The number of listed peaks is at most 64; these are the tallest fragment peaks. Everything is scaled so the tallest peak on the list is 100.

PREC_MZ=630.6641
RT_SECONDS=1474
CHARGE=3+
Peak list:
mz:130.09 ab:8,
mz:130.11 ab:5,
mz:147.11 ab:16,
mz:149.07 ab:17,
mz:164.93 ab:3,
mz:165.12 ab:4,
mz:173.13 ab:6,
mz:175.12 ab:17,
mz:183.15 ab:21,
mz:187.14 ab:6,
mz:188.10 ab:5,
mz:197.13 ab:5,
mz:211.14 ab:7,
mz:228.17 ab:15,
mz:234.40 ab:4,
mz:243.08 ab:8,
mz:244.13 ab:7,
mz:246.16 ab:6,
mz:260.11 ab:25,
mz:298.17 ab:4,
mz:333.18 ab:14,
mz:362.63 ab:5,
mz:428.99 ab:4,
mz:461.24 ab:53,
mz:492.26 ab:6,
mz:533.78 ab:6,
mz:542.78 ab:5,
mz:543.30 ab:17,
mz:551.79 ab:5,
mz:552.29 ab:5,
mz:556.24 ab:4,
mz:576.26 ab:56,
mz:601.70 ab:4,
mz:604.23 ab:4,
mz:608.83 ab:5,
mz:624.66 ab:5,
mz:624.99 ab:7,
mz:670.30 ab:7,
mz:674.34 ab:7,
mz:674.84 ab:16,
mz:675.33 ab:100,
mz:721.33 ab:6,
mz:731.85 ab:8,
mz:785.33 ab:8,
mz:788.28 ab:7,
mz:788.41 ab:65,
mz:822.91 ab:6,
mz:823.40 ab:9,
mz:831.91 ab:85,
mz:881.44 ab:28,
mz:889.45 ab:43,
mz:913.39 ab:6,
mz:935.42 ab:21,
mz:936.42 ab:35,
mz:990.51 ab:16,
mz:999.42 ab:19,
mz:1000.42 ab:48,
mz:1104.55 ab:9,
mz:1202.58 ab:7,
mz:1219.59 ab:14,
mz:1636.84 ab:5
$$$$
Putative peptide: KVSIN[Deamidated]KDNTTIVDGAGEK
How sure: secure
Not ruled out: none found
Modified residues: deamidation on N5; Elemental formula: C79H136N22O31; Theoretical neutral mass: 1888.9742 Da; Precursor error: -2.0 ppm; Bond coverage: 13 of 17; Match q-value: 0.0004; From protein: Chaperonin GroEL (groEL1, A1B877); Protein positions: 322-339; Species: Paracoccus denitrificans; Neutral mass: 1888.970 Da
Fragment matches:
147.11: y1 +K
333.18: y3 +GE
461.24: y5 +GA
576.26: y6 +D
675.33: y7 +V
788.41: y8 +I
889.45: y9 +T
990.51: y10 +T
1104.55: y11 +N
674.34: y13++ +KD
731.85: y14++ +N[Deamidated]
831.91: y16++ +SI
881.44: y17++ +V
228.17: b2 +KV
551.79: b10++
130.09: y1-NH3
822.91: y16-H2O++
823.40: y16-NH3++
211.14: b2-NH3
298.17: b3-NH3
492.26: b9-H2O++
542.78: b10-H2O++
624.66: precursor-H2O+++
624.99: precursor-NH3+++
244.13: internal N[Deamidated]K
552.29: b10++ 13C

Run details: The sample was obtained from Paracoccus denitrificans SD1. Sample details: material: cells. Cleavage enzyme: trypsin. MS/MS on Orbitrap Exploris 480, fragmentation by HCD.